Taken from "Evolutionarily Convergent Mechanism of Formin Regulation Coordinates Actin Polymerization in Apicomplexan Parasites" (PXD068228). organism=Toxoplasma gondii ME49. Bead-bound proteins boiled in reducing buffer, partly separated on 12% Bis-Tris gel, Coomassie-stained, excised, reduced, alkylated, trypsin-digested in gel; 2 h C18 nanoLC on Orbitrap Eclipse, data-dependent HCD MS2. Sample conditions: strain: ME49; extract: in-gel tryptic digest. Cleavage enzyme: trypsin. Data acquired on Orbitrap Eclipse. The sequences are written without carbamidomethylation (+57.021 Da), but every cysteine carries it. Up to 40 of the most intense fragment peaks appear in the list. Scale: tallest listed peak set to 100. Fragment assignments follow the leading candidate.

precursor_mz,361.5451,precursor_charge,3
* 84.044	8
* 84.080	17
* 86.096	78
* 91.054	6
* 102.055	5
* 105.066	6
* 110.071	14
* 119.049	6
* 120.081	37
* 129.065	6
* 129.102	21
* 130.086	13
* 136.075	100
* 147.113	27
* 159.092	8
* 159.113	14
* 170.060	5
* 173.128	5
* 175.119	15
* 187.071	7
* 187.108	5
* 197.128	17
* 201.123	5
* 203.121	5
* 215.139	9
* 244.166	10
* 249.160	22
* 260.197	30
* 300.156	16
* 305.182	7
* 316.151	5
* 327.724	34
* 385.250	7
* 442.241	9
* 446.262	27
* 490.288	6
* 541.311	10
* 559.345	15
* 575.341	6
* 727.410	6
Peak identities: imm(E-H2O) 84.04 | imm(K-NH3) 84.08 | imm(L/I) 86.10 | a1 102.06 | imm(H) 110.07 | y1-H2O 129.10 | y1-NH3 130.09 | y1 147.11 | a2 215.14 | y3 305.18 | y4 442.24 | y5 541.31 | y7 727.41
Putative peptide: EIISVVHGTK
Posterior probability: 99%
Formula: C48H83N13O15; Calculated monoisotopic mass: 1081.6132 Da; Precursor mass error: +0.3 ppm; Matched intensity: 34%; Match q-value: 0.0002; Taxon: Toxoplasma gondii; Precursor neutral mass: 1081.613 Da